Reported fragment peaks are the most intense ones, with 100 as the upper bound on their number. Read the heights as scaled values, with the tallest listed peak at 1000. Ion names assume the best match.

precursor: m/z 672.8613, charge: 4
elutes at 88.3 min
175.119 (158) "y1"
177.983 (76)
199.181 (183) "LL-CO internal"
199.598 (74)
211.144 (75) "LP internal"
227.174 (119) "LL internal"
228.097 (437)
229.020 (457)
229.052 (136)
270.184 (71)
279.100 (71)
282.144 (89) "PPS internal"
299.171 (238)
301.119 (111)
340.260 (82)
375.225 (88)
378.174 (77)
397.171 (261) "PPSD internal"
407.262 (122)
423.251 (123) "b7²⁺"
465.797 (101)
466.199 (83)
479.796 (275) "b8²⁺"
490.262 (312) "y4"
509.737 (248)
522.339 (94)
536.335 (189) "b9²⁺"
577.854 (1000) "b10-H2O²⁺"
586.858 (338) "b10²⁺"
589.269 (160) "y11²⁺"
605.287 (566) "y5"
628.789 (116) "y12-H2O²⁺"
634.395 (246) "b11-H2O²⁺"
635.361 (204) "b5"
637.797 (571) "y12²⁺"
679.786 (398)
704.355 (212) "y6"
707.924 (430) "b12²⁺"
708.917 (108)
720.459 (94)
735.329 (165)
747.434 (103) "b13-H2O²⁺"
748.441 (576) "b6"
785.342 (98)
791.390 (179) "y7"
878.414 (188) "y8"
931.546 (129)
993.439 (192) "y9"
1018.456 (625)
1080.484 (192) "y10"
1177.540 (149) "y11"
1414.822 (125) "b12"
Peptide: LRVEHLPLLTIEPPSDSSVDLSDR
Confidence in the match: 99%
Other contenders: none found
PTMs: none; Calculated monoisotopic mass: 2687.4130 Da; Precursor error: +1.1 ppm; Share of listed intensity explained: 64%; Bond coverage: 16 of 23; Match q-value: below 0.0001; Source protein: IQ motif and SEC7 domain-containing protein 1 (IQSEC1, Q6DN90)

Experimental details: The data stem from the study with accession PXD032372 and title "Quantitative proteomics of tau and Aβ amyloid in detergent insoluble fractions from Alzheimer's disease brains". The sample was sourced from Homo sapiens. Recorded for this sample: material: frontal cortex; clinical group: Alzheimer's disease. Digestion enzyme: trypsin. Acquired on Orbitrap Eclipse with HCD.